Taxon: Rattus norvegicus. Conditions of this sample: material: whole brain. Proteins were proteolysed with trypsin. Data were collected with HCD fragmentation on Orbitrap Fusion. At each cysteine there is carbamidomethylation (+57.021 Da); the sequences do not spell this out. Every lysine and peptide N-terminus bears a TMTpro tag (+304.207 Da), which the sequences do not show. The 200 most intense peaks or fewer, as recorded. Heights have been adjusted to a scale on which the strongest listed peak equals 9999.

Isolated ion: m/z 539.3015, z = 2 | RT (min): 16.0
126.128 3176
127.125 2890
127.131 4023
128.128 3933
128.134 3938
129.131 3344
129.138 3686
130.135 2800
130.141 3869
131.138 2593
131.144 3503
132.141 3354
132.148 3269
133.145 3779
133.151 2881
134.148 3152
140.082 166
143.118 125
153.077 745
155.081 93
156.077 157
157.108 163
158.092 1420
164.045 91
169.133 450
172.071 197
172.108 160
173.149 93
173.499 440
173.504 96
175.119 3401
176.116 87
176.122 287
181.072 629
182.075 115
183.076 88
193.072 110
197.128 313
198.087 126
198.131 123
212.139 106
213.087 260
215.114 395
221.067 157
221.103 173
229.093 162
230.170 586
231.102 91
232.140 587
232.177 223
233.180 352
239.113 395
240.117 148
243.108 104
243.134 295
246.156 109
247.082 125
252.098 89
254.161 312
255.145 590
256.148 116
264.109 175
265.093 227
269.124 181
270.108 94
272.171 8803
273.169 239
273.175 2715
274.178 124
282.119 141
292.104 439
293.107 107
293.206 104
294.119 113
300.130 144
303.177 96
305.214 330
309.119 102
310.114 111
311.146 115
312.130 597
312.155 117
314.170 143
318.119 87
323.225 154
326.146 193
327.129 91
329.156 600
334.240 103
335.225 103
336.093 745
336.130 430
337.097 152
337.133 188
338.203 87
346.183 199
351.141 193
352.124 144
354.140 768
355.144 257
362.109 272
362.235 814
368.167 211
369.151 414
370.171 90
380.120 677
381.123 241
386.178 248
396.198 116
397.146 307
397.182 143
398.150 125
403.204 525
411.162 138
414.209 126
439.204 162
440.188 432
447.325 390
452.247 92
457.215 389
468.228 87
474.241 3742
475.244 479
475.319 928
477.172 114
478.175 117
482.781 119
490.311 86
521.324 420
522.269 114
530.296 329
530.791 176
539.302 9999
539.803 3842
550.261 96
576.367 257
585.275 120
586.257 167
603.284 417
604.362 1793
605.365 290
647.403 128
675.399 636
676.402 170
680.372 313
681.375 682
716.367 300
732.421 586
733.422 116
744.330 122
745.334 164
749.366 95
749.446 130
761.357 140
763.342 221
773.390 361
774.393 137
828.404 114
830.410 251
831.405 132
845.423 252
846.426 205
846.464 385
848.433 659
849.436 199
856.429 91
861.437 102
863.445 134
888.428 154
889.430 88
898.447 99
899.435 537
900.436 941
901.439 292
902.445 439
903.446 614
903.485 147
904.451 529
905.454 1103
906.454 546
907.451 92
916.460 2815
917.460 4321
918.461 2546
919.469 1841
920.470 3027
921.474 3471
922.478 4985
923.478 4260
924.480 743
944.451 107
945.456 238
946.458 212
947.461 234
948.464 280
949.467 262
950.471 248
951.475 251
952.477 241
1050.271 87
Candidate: GLEAGNGR - almost certain
Molecular formula: C38[13C]7H77N13[15N]2O15
Monoisotopic mass: 1076.5899 Da
Precursor mass error: -1.4 ppm
Explained intensity: 56%
From protein: Prefoldin subunit 3 (Vbp1, A6KU95)
Taxon: Rattus norvegicus
Measured neutral mass: 1076.588 Da
Fragment ions: {"175.119": "y_1", "232.140": "y_2", "346.183": "y_3", "403.204": "y_4", "474.241": "y_5", "603.284": "y_6", "716.367": "y_7", "362.235": "b_1", "475.319": "b_2", "604.362": "b_3", "675.399": "b_4", "732.421": "b_5", "846.464": "b_6", "903.485": "b_7", "157.108": "y_1-H2O", "158.092": "y_1-NH3", "215.114": "y_2-NH3", "329.156": "y_3-NH3", "386.178": "y_4-NH3", "457.215": "y_5-NH3", "585.275": "y_6-H2O", "586.257": "y_6-NH3", "334.240": "a_1", "447.325": "a_2", "576.367": "a_3", "647.403": "a_4", "530.296": "parent-H2O++", "530.791": "parent-NH3++", "539.302": "parent++", "229.093": "int(GNG)", "243.108": "int(AGN)", "300.130": "int(AGNG)", "314.170": "int(LEA)", "305.214": "cleaved tag", "126.128": "reporter", "127.125": "reporter", "127.131": "reporter", "128.128": "reporter", "128.134": "reporter", "129.131": "reporter", "129.138": "reporter", "130.135": "reporter", "130.141": "reporter", "131.138": "reporter", "131.144": "reporter", "132.141": "reporter", "132.148": "reporter", "133.145": "reporter", "133.151": "reporter", "134.148": "reporter", "176.122": "y_1 isotope", "475.244": "y_5 isotope", "539.803": "parent++ isotope", "605.365": "b_3 isotope", "676.402": "b_4 isotope", "733.422": "b_5 isotope"}